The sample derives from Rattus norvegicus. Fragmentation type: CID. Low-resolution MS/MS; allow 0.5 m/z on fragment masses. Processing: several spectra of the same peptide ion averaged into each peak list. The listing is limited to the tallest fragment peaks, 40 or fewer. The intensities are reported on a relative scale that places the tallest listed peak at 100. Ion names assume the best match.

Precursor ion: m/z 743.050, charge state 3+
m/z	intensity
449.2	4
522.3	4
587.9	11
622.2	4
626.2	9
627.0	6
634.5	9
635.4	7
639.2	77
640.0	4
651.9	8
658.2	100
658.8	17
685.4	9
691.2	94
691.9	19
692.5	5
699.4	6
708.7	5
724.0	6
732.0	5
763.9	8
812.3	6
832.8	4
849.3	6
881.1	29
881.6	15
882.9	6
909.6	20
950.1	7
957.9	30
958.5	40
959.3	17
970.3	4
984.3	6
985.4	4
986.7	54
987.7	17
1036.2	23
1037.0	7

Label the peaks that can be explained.
984.3 = y9, 634.5 = y11^2 +QR, 699.4 = y12^2 +E, 763.9 = y13^2 +E, 881.1 = y15^2 +PH, 587.9 = y15^3, 909.6 = y16^2 +G, 957.9 = y17^2 +P, 639.2 = y17^3, 986.7 = y18^2 +G, 658.2 = y18^3, 1036.2 = y19^2 +V, 691.2 = y19^3, 622.2 = b12^2, 950.1 = b18^2, 449.2 = b6-H2O, 812.3 = b9-H2O, 985.4 = y9 iso1

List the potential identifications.
GVVGPGPHEEQRPYPQGLPGR [confident]

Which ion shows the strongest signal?
The peak at m/z 658.2 is assigned to y18^3, which represents the last 18 residues (GPGPHEEQRPYPQGLPGR), charge 3+.